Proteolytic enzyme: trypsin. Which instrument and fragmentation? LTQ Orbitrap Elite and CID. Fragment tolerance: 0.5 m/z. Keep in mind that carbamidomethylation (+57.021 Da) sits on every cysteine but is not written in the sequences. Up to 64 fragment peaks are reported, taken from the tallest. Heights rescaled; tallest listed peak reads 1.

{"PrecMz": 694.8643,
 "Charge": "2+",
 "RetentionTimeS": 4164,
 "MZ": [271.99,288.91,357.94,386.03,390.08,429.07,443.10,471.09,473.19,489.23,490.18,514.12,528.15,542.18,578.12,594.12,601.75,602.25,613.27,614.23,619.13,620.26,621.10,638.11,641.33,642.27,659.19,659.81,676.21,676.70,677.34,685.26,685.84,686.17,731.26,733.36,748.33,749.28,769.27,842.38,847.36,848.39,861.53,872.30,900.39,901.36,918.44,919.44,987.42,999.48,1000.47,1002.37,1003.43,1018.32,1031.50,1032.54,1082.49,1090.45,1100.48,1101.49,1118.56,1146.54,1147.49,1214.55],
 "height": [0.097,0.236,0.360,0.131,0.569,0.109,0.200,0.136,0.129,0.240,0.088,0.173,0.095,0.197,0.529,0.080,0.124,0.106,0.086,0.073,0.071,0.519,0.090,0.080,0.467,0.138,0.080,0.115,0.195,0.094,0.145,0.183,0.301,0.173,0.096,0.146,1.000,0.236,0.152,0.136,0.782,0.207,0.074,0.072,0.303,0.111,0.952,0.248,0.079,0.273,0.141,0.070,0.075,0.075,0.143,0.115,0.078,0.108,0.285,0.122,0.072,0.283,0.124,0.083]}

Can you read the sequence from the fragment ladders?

The precursor ion (m/z 694.8643, charge 2+) has a neutral mass of 1387.714 Da.

y ladder from the C-terminus, baseline water + proton = 19.018:
y? 390.08: +371.06 = a gap (residues unknown)
y? 489.23: +99.15 = V
y? 620.26: +131.03 = M
y? 748.33: +128.07 = K/Q
y? 847.36: +99.03 = V
y? 918.44: +71.08 = A
y? 1031.50: +113.06 = L/I
y? 1146.54: +115.04 = D
Gap between the last y ion and the whole peptide (MH+): 242.18 = tentatively E + L/I, or K/Q + N, order unknown

With a proton (1.007) as the starting point, the b ladder from the N-terminus reads:
b? 357.94: +356.93 = a gap (residues unknown)
b? 471.09: +113.15 = L/I
b? 542.18: +71.09 = A
b? 641.33: +99.15 = V
b? 769.27: +127.94 = K/Q
b? 900.39: +131.12 = M
b? 999.48: +99.09 = V
b? 1100.48: +101.00 = T
b? 1214.55: +114.07 = possibly N, or G + G
From the last b ion to the whole peptide (MH+, less water): 156.16 = R

Reading, N- to C-terminus: {242.18}DLAV(K/Q)MVT{114.07}R (unresolved stretches are given as masses). I and L are not distinguished.

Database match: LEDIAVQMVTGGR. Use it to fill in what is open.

The gap of 242.18 is LE, calculated 242.127.
The gap of 114.07 is GG, calculated 114.043.
Total: 1387.713 Da calculated, 1387.714 Da from the precursor.

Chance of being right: 99%
Identified fragments:
357.94 b3
390.08 y4
443.10 a4
471.09 b4
489.23 y5
490.18 y5 13C
542.18 b5
602.25 y6-H2O
613.27 a6
620.26 y6
621.10 y6 13C
641.33 b6
642.27 b6 13C
685.84 prec-H2O^2+
731.26 y7-NH3
748.33 y7
749.28 y7 13C
769.27 b7
847.36 y8
848.39 y8 13C
872.30 a8
900.39 b8
918.44 y9
919.44 y9 13C
999.48 b9
1000.47 b9 13C
1031.50 y10
1032.54 y10 13C
1082.49 b10-H2O
1100.48 b10
1101.49 b10 13C
1146.54 y11
1147.49 y11 13C
1214.55 b12